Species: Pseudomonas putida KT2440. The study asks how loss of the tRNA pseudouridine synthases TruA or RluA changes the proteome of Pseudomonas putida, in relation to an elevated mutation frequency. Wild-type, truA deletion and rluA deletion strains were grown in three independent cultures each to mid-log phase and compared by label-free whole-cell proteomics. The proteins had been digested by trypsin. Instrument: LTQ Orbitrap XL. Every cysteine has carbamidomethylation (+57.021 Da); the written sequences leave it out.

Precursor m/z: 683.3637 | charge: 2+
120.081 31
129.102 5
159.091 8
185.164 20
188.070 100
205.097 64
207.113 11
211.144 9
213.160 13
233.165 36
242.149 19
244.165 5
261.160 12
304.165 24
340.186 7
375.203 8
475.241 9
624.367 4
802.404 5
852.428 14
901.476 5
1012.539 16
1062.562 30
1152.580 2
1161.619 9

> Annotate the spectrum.
y1 = 205.097; y2 = 304.165; b2 = 261.160; b3 = 375.203; b7 = 852.428; b8^2 = 475.241; b9 = 1062.562; b10 = 1161.619; a2 = 233.165; internal-LV-28 = 185.164; internal-PL = 211.144; internal-LV = 213.160; internal-EPL = 340.186; imm F = 120.081; imm W = 159.091

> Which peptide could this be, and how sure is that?
FINYKGEPLVW
Reliability: 0.99

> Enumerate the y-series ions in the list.
y1 and y2.

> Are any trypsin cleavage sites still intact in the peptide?
1 missed, following K5.

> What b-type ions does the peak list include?
b2, b3, b7, b8, b9 and b10.